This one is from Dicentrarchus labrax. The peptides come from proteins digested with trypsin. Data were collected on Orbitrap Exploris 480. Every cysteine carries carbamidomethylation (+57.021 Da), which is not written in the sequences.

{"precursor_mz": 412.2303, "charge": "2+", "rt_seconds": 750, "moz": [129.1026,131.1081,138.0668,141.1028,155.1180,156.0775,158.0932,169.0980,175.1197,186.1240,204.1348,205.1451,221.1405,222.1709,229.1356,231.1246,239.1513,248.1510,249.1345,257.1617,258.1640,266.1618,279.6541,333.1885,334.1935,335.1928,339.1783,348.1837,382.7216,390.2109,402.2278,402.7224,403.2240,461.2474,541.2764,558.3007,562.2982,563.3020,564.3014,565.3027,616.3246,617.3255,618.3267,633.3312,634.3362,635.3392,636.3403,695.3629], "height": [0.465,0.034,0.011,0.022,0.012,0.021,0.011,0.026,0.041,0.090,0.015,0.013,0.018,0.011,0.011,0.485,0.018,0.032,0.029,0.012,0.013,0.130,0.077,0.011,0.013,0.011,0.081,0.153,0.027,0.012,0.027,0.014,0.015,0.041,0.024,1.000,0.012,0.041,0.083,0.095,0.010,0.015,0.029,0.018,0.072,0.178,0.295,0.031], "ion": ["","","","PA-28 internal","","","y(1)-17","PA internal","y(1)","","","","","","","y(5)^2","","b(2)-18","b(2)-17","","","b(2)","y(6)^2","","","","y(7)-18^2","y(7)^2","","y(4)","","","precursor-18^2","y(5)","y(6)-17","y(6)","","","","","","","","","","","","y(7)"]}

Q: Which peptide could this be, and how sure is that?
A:
1. KHPASAGR (99%)

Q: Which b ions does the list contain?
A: b2.

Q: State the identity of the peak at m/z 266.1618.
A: The m/z 266.1618 peak is b(2), meaning the first 2 residues (KH), charge 1+.

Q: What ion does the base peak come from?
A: m/z 558.3007 = y(6); the last 6 residues (PASAGR), charge 1+.